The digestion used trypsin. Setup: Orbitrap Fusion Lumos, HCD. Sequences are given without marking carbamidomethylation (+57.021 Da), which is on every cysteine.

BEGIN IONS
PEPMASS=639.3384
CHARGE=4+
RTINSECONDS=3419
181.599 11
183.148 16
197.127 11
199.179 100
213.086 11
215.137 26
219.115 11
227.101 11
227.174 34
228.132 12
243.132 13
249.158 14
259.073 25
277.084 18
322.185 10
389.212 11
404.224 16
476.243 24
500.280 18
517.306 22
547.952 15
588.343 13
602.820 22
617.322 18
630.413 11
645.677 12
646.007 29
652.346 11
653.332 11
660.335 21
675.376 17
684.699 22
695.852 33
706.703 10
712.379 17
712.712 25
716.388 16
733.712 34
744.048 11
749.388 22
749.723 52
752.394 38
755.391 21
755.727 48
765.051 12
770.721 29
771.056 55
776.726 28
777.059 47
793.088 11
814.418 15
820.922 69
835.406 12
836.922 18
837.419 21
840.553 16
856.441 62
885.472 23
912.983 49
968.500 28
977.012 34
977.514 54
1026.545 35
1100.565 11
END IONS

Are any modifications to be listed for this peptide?
Yes. Modification list: oxidation on M4.

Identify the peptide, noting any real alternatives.
1. LLEM[+15.9949]VQLAHLADRYPAQLSGGQK (0.99)

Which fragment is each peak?
a2	199.179
int. LE-CO	215.137
b2	227.174
int. VQ	228.132
int. LE	243.132
int. EM[+15.9949]-H2O	259.073
int. EM[+15.9949]	277.084
int. LAH	322.185
y4	389.212
y5	476.243
y11++	602.820
y12++	660.335
y19+++	684.699
y13++	695.852
y20+++	733.712
y14++	752.394
y21+++	776.726
y21+++ isotope	777.059
y22+++	814.418
y15++	820.922
y16++	856.441
y9	885.472
y17++	912.983
y18-NH3++	968.500
y18++	977.012
y18++ isotope	977.514
y19++	1026.545

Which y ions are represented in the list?
y4, y5, y9, y11, y12, y13, y14, y15, y16, y17, y18, y19, y20, y21 and y22.

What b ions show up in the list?
b2.